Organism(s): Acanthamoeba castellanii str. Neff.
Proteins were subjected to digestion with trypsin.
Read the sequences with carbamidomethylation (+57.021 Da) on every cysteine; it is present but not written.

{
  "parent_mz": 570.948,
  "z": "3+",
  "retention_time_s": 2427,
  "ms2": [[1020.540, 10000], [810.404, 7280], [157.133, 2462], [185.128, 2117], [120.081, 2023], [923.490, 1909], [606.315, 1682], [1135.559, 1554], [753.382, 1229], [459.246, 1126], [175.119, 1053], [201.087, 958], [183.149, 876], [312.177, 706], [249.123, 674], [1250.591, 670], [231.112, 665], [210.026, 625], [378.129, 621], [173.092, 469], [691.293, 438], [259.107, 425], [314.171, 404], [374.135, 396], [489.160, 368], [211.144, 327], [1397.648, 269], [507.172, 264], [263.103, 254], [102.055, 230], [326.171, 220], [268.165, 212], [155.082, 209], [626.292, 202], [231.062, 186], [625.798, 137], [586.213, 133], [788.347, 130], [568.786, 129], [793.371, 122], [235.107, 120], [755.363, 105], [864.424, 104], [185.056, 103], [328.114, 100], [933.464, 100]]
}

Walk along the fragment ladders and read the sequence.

The 3+ precursor at m/z 570.948 corresponds to a neutral mass of 1709.822 Da.

With water plus a proton (19.018) as the starting point, the y ladder from the C-terminus reads:
y1 175.119: +156.101 = R
y2 312.177: +137.058 = H
y3 459.246: +147.069 = F
y4 606.315: +147.069 = F
y5 753.382: +147.067 = F
y6 810.404: +57.022 = G
y7 923.490: +113.086 = L/I
y8 1020.540: +97.050 = P
y9 1135.559: +115.019 = D
y10 1250.591: +115.032 = D
Spacing between the final y ion and MH+: 460.24 = an open gap

Here is the b series, read from the N-terminus and starting from a proton (1.007):
b2 185.128: +184.121 = a gap that fits A + L/I (order open)
b3 314.171: +129.043 = E
b 691.293: +377.122 = an open gap
b 788.347: +97.054 = P

Given the precursor mass, the b ion at 314.171 and the y ion at 1250.591 break bonds that are 147.07 apart: F

Reading, N- to C-terminus: <gap 184.121>EFDDPLGFFFHR (unresolved stretches are given as masses). Leu and Ile weigh the same, so both are written L.

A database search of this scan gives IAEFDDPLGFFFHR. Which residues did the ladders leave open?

IA accounts for the 184.121 gap (calc. 184.121).
Peptide mass: 1709.820 Da (calculated).

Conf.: very strong
Fragment annotation:
y1	175.119
y2	312.177
y3	459.246
y4	606.315
y5	753.382
y6	810.404
y7	923.490
y8	1020.540
y9	1135.559
y10	1250.591
y10²⁺	625.798
b2	185.128
b3	314.171
b6	691.293
b7	788.347
y6-NH3	793.371
a2	157.133
internal AE-CO	173.092
internal PL-CO	183.149
internal AE	201.087
internal PL	211.144
internal DD	231.062
internal FD-CO	235.107
internal FD	263.103
internal PLG	268.165
internal DPL	326.171
internal DDP	328.114
internal FDD	378.129
internal EFDD	507.172
immonium E	102.055
immonium F	120.081